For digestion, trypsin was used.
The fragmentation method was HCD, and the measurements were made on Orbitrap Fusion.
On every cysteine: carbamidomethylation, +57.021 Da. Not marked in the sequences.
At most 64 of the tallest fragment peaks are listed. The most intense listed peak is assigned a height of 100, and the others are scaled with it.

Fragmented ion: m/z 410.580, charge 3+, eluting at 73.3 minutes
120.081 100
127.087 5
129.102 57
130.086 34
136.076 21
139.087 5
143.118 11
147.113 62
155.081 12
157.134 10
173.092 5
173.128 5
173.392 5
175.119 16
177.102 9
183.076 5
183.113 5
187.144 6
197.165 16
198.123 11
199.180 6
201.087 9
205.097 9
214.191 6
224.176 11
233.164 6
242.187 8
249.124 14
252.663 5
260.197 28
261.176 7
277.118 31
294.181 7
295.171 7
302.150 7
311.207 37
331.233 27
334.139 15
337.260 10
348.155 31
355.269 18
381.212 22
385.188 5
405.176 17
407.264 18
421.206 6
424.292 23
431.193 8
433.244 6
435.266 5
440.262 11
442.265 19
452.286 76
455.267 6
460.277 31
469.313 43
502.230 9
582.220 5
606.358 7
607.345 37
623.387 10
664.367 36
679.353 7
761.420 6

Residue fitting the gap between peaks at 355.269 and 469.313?
The distance between the peaks is 114.044, which fits the residue mass of asparagine (N), 114.043.

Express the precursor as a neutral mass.
First m/z − 1.00728, then × 3: 1228.718 Da.

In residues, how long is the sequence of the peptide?
11 amino acid residues.

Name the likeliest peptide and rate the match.
KLLNPGFEAIK (0.99)

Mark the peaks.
[(120.081, "imm F"), (127.087, "PG-CO internal"), (129.102, "y1-H2O"), (130.086, "y1-NH3"), (147.113, "y1"), (155.081, "PG internal"), (173.092, "EA-CO internal"), (177.102, "GF-CO internal"), (183.076, "EA-H2O internal"), (201.087, "EA internal"), (205.097, "GF internal"), (214.191, "a2"), (224.176, "b2-H2O"), (242.187, "b2"), (249.124, "FE-CO internal"), (260.197, "y2"), (277.118, "FE internal"), (295.171, "y5-H2O++"), (302.150, "PGF internal"), (331.233, "y3"), (334.139, "GFE internal"), (337.260, "b3-H2O"), (348.155, "FEA internal"), (355.269, "b3"), (381.212, "y7++"), (405.176, "GFEA internal"), (431.193, "PGFE internal"), (442.265, "y4-H2O"), (452.286, "b4-NH3"), (460.277, "y4"), (469.313, "b4"), (502.230, "PGFEA internal"), (606.358, "b6-NH3"), (607.345, "y5"), (623.387, "b6"), (664.367, "y6"), (761.420, "y7")]

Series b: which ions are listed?
b2, b3, b4 and b6.

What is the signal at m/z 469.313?
m/z 469.313 = b4; the first 4 residues (KLLN), charge 1+.